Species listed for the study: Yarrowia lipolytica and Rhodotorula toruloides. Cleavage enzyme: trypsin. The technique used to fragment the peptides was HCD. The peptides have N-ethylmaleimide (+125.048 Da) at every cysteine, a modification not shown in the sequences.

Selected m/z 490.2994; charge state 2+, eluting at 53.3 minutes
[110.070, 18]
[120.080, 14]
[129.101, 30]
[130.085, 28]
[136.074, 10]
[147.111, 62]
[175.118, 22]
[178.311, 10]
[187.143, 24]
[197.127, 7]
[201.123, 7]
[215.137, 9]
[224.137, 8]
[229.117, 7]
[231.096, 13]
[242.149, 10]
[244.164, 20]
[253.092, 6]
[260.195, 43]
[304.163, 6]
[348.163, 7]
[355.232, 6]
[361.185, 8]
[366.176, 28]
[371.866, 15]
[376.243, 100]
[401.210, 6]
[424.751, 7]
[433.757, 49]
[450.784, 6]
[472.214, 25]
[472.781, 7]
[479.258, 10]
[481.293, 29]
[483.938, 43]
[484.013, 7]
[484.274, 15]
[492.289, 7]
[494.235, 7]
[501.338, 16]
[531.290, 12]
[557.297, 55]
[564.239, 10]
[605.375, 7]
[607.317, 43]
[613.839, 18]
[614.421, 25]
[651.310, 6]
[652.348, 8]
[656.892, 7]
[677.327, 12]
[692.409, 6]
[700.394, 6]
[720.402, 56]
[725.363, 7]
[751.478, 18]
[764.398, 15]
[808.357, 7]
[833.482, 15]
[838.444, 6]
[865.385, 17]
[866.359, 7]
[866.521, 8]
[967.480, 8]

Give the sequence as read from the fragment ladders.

Neutral mass 978.584 Da (precursor m/z 490.2994, 2+).

y series, C-terminal end first, starting from the mass of water plus a proton (19.018):
y1 147.111: +128.093 = K
y2 260.195: +113.084 = L/I
y4 501.338: +241.143 = possibly L/I + Q
y5 614.421: +113.083 = L/I
y6 751.478: +137.057 = H
From the final y ion to the whole peptide (MH+): 228.11 = possibly D + L/I, or E + V

The b series goes from the N-terminus, and its starting value is a proton (1.007):
b2 229.117: +228.110 = possibly D + L/I, or E + V, or M + P
b3 366.176: +137.059 = H
b4 479.258: +113.082 = L/I
b5 607.317: +128.059 = Q
b6 720.402: +113.085 = L/I
b7 833.482: +113.080 = L/I
Spacing between the final b ion and MH+ minus water: 128.10 = K

Putting the steps together: [228.110 Da]HLQLLK. This is not a full sequence. L stands for leucine or isoleucine, which have the same mass.

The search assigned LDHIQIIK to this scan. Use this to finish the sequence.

LD accounts for the 228.110 gap (calc. 228.111).
The whole peptide comes to 978.586 Da, against 978.584 measured.

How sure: 99%
Peak identities: {"y6++": 376.243, "y1": 147.111, "b6": 720.402, "y7++": 433.757, "b5": 607.317, "y2": 260.195, "y1-H2O": 129.101, "precursor-H2O++": 481.293, "b3": 366.176, "y1-NH3": 130.085, "y5": 614.421, "immonium H": 110.070, "y6": 751.478, "y4": 501.338, "b7": 833.482, "internal IQ": 242.149, "b4": 479.258, "internal DHIQ": 494.235, "y7-H2O++": 424.751, "b3-H2O": 348.163, "a2": 201.123, "internal HIQI": 492.289, "b2": 229.117, "internal IQI": 355.232, "internal DH": 253.092, "b5++": 304.163, "a6": 692.409}